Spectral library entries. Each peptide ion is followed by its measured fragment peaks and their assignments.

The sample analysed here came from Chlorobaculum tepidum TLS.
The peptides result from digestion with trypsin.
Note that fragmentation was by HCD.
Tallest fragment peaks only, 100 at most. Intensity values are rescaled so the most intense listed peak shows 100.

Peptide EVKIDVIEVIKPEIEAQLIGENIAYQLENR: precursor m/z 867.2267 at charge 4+
-----
182.284;3
183.113;5
186.298;4
187.071;6 = int. GE
197.128;4
199.107;5 = int. PE-CO
200.102;8 = int. AQ
200.139;7 = int. NI-CO
201.123;6 = a2
205.686;4
207.113;5
226.081;5
227.102;15 = int. PE
228.134;6 = int. NI
242.186;5 = int. KI
243.134;4 = int. IE
255.108;5
266.150;7 = y4^2+
272.135;8 = y2-NH3
289.161;28 = y2
292.129;7 = int. YQ
301.114;8 = int. GEN
340.186;9 = b3-NH3
357.214;11 = b3
360.880;5
373.172;4
403.765;5
414.198;8 = int. IGEN
418.203;13 = y3
452.287;11 = b4-H2O
457.227;6 = int. DVIE
468.278;5 = int. IKPE
469.229;7 = int. PEIE
470.296;8 = b4
531.288;22 = y4
540.267;6 = int. PEIEA
556.299;6
567.315;8 = b5-H2O
569.365;5
585.323;5 = b5
597.321;6
601.802;5
659.345;24 = y5
666.383;12 = b6-H2O
668.324;11 = int. PEIEAQ
684.392;10 = b6
693.132;5
698.410;6
716.680;4
771.655;5
779.387;6
779.463;10 = b7-H2O
796.422;20
797.477;13 = b7
822.409;58 = y6
853.403;6
893.447;100 = y7
903.517;9 = b16^2+
904.019;15 = b16^2+ isotope
908.509;7 = b8-H2O
909.504;14
912.028;5
926.516;10 = b8
967.548;11 = b17^2+
968.047;16 = b17^2+ isotope
1006.530;13 = y8
1007.555;7
1008.573;7
1014.459;5
1022.591;6
1023.587;6
1024.084;12 = b18^2+
1025.591;15 = b9
1103.546;7 = y9-NH3
1120.573;14 = y9
1137.610;7
1138.668;18 = b10
1214.263;5
1249.621;6 = y10
1266.769;6 = b11
1272.599;6
1289.609;10 = y11-NH3
1306.635;44 = y11
1419.723;12 = y12
1420.724;15 = y12 isotope
-----
Estimated probability: 99%

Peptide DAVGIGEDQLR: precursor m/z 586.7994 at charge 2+
-----
187.071;36 = b2
199.144;7
200.140;2
207.110;2
208.635;2
211.107;4
225.159;5
228.134;12 = int. AVG
230.077;6
241.119;4
244.093;4 = int. DQ
244.165;15
246.180;4
255.134;3
256.129;7
260.250;2
268.183;2
270.181;8 = int. VGI
286.140;15 = b3
288.203;3 = y2
299.172;2
315.167;4 = a4
318.295;2
319.123;2
333.213;19
341.109;5
343.161;31 = b4
349.124;2
356.191;3
357.177;3 = int. DQL
357.250;2
360.955;2
360.981;2
384.649;2
391.128;3
416.261;17 = y3
426.198;7
428.250;4
432.282;10
442.228;2
442.745;7
451.751;3
454.193;6
472.321;2
483.765;3
485.310;3
505.447;2
512.118;2
512.252;2
525.265;2
531.288;11 = y4
531.866;2
542.292;3
545.368;5
553.263;4
584.374;2
659.409;8
660.331;9 = y5
717.353;100 = y6
731.340;3
774.436;41
830.438;16 = y7
852.419;3
859.470;2
869.442;3 = y8-H2O
884.481;5
885.470;25
887.458;98 = y8
902.493;13
910.500;13
974.498;8
986.529;7 = y9
1001.566;12
1002.736;4
-----
Estimated probability: 99%

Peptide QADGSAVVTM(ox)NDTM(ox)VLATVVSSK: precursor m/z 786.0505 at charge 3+
-----
183.077;21 = b2-NH3
183.112;23 = int. VT-H2O
183.149;14
184.014;14
185.092;16
185.128;22 = int. LA
201.123;30 = int. VT
214.054;31
215.139;21
217.135;17
219.116;19
226.155;16
229.118;23
234.144;42 = y2
240.134;27
243.133;23
313.113;29
315.131;21 = b3
315.706;19
321.177;88 = y3
355.125;30 = b4-NH3
377.112;19 = int. M(ox)ND
396.151;20
420.246;49 = y4
424.146;54
478.160;22 = int. TM(ox)ND
495.183;52
511.248;16
512.208;44 = b6-H2O
530.222;21 = b6
544.167;19
584.963;19
588.285;17
604.270;20
611.277;33 = b7-H2O
612.264;26 = b7-NH3
620.362;45 = y6
629.288;49 = b7
691.398;100 = y7
721.351;20
728.360;18 = b8
768.362;19
781.826;19
804.483;98 = y8
903.553;39 = y9
906.414;27
986.586;42 = y10-CH4SO
1036.439;23
1109.518;23
1206.591;26
-----
Estimated probability: 99%

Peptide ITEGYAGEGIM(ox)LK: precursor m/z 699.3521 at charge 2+
-----
187.072;18
187.144;84 = a2
193.098;15
197.129;99 = b2-H2O
199.180;7
200.038;9
203.103;29
213.086;10
215.139;54 = b2
226.083;9 = int. GEG-H2O
231.098;33
233.166;17
235.075;35
244.093;19 = int. GEG
254.151;8
258.110;9 = int. AGE
260.198;20 = y2
263.070;9
266.162;13
271.926;8
283.145;9
284.173;35
288.120;33 = int. TEG
294.182;33
296.197;10
302.151;14
304.130;16
305.186;10
311.141;8
311.173;11
318.113;8
318.147;11 = int. GIM(ox)
325.188;9
326.173;28 = b3-H2O
332.125;17 = int. EGY-H2O
333.182;9
343.235;12 = y3-CH4SO
350.136;12 = int. EGY
398.167;9
405.179;11
405.214;14
407.157;13
407.234;45 = y3
409.835;8
423.189;19
423.226;9
451.184;13 = int. TEGY
498.469;9
498.945;9
504.214;26
511.256;9
513.342;33 = y5-CH4SO
525.303;21
537.273;9
551.283;11
552.297;9
553.299;40
571.308;17
577.341;42 = y5
617.297;12 = b6-H2O
634.794;11
642.387;13 = y6-CH4SO
681.396;24
686.361;12
689.872;9
706.383;11 = y6
763.406;99 = y7
770.445;74 = y8-CH4SO
799.408;12
834.443;100 = y8
852.388;12
863.448;15
900.451;12
933.509;27 = y9-CH4SO
949.435;13
964.498;16
990.531;58 = y10-CH4SO
997.508;30 = y9
1015.478;23
1036.494;17
1054.530;80 = y10
1098.526;21
1101.566;30
1119.569;54 = y11-CH4SO
1137.526;11
1162.518;16
1165.561;15 = y11-H2O
1183.578;52 = y11
1284.624;28 = y12
-----
Estimated probability: 99%